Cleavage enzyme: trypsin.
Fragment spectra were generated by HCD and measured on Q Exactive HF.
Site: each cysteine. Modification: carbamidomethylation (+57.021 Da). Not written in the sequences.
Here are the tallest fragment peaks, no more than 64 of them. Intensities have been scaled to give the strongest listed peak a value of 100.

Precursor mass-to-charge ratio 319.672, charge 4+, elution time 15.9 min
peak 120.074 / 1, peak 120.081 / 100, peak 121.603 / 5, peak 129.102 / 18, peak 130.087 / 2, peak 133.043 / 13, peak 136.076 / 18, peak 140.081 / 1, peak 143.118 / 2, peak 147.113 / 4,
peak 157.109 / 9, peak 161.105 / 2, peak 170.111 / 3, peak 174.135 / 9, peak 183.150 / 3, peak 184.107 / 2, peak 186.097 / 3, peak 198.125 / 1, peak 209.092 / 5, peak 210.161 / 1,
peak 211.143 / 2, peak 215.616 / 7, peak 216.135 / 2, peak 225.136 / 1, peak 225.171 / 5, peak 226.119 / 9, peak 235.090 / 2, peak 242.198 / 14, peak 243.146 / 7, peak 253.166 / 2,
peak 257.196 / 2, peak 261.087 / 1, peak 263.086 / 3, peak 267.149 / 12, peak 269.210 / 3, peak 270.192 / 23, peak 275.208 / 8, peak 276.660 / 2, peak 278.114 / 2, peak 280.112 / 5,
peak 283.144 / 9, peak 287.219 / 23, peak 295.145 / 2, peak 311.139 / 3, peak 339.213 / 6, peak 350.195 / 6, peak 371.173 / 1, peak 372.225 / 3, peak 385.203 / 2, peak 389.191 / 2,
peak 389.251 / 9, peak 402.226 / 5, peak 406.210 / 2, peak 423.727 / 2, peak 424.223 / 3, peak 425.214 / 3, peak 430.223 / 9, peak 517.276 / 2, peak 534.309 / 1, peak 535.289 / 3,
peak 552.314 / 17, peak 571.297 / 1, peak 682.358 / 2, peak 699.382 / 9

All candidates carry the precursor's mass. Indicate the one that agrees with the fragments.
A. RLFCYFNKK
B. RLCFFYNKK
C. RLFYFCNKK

Selected: B, RLCFFYNKK.

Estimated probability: 0.99
What each peak is:
120.081 Imm-F
129.102 y1-H2O
130.087 y1-NH3
133.043 Imm-C(cam)
136.076 Imm-Y
147.113 y1
215.616 b3 2+
242.198 a2
243.146 internal NK
253.166 b2-NH3
257.196 y2-H2O
267.149 internal FF-CO
270.192 b2
275.208 y2
276.660 y4 2+
278.114 internal YN
283.144 internal FY-CO
295.145 internal FF
311.139 internal FY
350.195 y5 2+
372.225 y3-NH3
389.251 y3
402.226 a3
406.210 internal YNK
423.727 y6 2+
430.223 b3
535.289 y4-NH3
552.314 y4
682.358 y5-NH3
699.382 y5